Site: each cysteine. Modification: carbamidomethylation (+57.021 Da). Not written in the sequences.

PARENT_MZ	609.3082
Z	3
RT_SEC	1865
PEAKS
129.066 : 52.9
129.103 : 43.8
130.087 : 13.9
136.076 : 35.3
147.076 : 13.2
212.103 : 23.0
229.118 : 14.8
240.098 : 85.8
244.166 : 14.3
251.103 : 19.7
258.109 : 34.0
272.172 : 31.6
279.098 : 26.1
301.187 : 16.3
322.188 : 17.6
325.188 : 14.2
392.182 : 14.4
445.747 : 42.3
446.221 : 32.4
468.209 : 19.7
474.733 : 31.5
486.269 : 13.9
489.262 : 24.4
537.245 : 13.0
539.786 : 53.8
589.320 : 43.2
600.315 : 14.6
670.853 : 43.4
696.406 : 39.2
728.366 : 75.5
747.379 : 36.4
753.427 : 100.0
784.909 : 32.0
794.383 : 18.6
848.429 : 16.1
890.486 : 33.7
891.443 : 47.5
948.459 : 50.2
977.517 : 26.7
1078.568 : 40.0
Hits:
1) EQIDYVTSHGPIANGPK (confidence 99%)
Modifications: none | Molecular formula: C80H124N22O27 | Intensity explained: 70% | Backbone bonds with an ion: 12 of 16 | Source protein: Enoyl-[acyl-carrier-protein] reductase [NADH] (fabV, A0AAQ0F9U3) | Precursor neutral mass: 1824.903 Da | Order not fixed by the main ion series: E1-Q2, P11-I12, A13-N14, P16-K17
Ions assigned: 753.43 y(8), 240.10 b(2)-H2O, 728.37 y(14) 2+, 539.79 y(11) 2+, 129.10 y(1)-H2O, 670.85 y(13) 2+, 589.32 y(12) 2+, 445.75 y(9) 2+, 1078.57 y(11), 696.41 y(7), 136.08 imm. Y, 258.11 b(2), 890.49 y(9), 784.91 y(15) 2+, 977.52 y(10), 279.10 internal DY, 489.26 y(10) 2+, 468.21 b(4)-H2O, 251.10 internal DY-CO, 301.19 y(3), 229.12 internal ID, 392.18 internal IDY, 244.17 y(2), 130.09 y(1)-NH3, 486.27 y(5), 537.25 b(9) 2+

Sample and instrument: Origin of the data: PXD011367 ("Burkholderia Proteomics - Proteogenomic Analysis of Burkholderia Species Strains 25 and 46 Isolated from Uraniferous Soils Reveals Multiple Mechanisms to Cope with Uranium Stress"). The origin of the sample is Burkholderia sp. H5.7(2011). Experimental condition: strain: SRS-46; genome: SAMN08567954; material: cells; treatment: untreated (no uranium); dose: 0 µM uranium; time: 1 day; medium: 4 M medium with 0.04% yeast extract. The digestion used trypsin. Spectra were acquired on Q Exactive.